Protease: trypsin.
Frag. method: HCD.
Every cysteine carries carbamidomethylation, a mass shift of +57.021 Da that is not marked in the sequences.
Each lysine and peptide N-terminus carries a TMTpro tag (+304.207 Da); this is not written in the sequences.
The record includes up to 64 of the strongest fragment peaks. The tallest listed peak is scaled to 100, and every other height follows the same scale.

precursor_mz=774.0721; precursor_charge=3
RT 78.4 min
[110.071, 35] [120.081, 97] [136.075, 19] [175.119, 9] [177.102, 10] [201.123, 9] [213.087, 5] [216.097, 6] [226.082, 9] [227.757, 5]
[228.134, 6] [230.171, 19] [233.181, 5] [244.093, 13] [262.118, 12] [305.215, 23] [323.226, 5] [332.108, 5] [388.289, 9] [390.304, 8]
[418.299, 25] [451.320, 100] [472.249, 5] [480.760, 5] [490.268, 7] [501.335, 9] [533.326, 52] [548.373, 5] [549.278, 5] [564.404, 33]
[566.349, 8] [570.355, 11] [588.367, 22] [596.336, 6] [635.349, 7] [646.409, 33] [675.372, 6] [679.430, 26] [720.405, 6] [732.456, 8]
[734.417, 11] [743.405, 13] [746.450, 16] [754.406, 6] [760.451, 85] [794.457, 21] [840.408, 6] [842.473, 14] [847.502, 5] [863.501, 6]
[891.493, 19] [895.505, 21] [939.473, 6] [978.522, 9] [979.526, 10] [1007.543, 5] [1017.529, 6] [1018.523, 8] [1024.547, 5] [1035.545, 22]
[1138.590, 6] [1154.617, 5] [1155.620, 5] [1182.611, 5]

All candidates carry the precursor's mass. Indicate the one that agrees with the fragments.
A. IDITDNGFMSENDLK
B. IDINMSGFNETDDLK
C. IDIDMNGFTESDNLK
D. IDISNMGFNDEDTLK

Candidate B.

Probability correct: 0.99
Labelled peaks:
120.08 → imm F
216.10 → internal NE-CO
226.08 → internal NE-H2O
228.13 → internal IN
244.09 → internal NE
262.12 → internal FN
305.22 → cleaved tag
332.11 → internal TDD
390.30 → a1
418.30 → b1
451.32 → y1
533.33 → b2
564.40 → y2
646.41 → b3
679.43 → y3
732.46 → a4
760.45 → b4
794.46 → y4
863.50 → a5
891.49 → b5
895.51 → y5
978.52 → b6
979.53 → b6 13C
1017.53 → b7-H2O
1018.52 → b7-NH3
1024.55 → y6
1035.55 → b7
1138.59 → y7
1154.62 → a8
1155.62 → a8 13C
1182.61 → b8